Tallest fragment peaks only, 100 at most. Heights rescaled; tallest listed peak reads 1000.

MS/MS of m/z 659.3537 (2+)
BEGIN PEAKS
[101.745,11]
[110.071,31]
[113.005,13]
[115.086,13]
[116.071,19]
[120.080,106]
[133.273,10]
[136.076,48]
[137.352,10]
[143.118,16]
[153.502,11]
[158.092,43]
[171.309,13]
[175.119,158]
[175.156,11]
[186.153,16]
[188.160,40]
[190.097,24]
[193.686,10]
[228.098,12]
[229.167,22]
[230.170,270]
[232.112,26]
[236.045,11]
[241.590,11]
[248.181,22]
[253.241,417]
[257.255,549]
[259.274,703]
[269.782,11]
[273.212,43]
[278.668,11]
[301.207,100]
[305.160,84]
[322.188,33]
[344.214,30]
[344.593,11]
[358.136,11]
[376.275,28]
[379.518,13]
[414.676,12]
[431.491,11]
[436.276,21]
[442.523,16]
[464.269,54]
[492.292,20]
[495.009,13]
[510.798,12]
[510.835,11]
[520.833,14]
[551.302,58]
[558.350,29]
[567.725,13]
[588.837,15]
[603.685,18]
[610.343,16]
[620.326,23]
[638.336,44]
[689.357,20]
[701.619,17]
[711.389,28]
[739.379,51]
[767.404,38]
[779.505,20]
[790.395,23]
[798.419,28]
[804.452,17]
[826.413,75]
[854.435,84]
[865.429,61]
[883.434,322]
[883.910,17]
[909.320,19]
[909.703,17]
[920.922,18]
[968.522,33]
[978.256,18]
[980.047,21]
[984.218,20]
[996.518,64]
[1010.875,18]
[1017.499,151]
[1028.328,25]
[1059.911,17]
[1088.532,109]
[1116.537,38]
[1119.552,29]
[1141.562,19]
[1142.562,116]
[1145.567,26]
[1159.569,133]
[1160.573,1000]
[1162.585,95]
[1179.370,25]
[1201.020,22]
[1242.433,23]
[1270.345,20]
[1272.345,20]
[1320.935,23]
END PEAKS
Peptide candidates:
- (tmt)-AYSSTSGIFR (prob. 0.99)
PTMs: a TMT 6/10/11-plex tag on the N-terminus | Chemical formula: C56[13C]4H93N14[15N]O18 | Theoretical neutral mass: 1316.6928 Da | Error: +0.1 ppm | Backbone bonds with an ion: 9 of 9 | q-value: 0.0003
Annotated peaks: 120.080 -> imm. F | 136.076 -> imm. Y | 158.092 -> y1-NH3 | 175.119 -> y1 | 230.170 -> tag ion | 273.212 -> a1 | 301.207 -> b1 | 305.160 -> y2-NH3 | 322.188 -> y2 | 436.276 -> a2 | 464.269 -> b2 | 492.292 -> y4 | 551.302 -> b3 | 610.343 -> a4 | 620.326 -> b4-H2O | 638.336 -> b4 | 711.389 -> a5 | 739.379 -> b5 | 767.404 -> y7 | 798.419 -> a6 | 826.413 -> b6 | 854.435 -> y8 | 865.429 -> b7-H2O | 883.434 -> b7 | 968.522 -> a8 | 996.518 -> b8 | 1017.499 -> y9

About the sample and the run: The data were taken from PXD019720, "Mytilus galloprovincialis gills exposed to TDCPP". This sample is of Mytilus galloprovincialis origin. Recorded for this sample: run type: fraction series; material: gills; mixed conditions: control, solvent control (acetone) and TDCPP 10 µg/L at 7 and 28 days; extract: high pH reversed-phase peptide fraction; fraction: fraction 6. The protease used was trypsin. Source instrument: LTQ Orbitrap Elite.